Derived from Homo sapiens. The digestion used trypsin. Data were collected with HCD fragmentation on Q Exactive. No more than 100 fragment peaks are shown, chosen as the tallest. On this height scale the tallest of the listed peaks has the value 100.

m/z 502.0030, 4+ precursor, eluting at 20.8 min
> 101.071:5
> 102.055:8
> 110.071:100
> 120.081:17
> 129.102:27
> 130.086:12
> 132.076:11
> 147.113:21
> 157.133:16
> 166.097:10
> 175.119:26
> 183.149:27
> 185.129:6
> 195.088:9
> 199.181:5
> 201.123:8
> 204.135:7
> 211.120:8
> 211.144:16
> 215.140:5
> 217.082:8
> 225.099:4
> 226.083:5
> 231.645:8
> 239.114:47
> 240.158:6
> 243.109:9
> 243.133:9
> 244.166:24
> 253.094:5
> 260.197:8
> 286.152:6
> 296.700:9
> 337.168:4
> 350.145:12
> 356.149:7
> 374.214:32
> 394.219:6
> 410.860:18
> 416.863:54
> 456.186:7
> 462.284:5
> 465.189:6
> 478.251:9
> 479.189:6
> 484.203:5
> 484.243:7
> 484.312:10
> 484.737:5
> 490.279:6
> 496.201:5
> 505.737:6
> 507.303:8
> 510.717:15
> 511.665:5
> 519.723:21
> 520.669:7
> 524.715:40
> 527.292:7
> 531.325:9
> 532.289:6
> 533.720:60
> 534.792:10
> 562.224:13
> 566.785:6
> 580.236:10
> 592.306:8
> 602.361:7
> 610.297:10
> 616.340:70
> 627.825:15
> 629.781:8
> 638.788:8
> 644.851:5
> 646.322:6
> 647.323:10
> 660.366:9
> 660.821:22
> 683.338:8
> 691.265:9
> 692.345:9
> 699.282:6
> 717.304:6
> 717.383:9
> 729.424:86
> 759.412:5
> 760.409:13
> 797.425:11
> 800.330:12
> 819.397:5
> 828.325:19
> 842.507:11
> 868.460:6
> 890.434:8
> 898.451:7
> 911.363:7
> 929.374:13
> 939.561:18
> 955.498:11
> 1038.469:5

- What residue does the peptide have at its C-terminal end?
  Arginine, symbol R.

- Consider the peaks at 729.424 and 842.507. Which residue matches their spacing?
  The interval measures 113.083 and matches leucine or isoleucine (L/I), residue mass 113.084.

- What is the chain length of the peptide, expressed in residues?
  The peptide is 17 residues long.

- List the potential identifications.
  HTPEDHPDHPLLLEAQR - very high, 99%

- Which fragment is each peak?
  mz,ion
175.119,y1
374.214,y3
616.340,y5
729.424,y6
842.507,y7
939.561,y8
644.851,y11^2+
239.114,b2
580.236,b5
929.374,b8
465.189,b8^2+
533.720,b9^2+
356.149,b9^3+
638.788,b11^2+
286.152,y2-NH3
562.224,b5-H2O
699.282,b6-H2O
350.145,b6-H2O^2+
911.363,b8-H2O
456.186,b8-H2O^2+
524.715,b9-H2O^2+
629.781,b11-H2O^2+
211.120,a2
183.149,PL-CO internal
211.144,PL internal
215.140,LE-CO internal
225.099,DH-CO internal
243.133,LE internal
253.094,DH internal
479.189,PEDH internal
691.265,PEDHPD internal
101.071,imm. Q
102.055,imm. E
110.071,imm. H

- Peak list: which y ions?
  y1, y3, y5, y6, y7, y8 and y11.

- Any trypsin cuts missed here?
  No, none.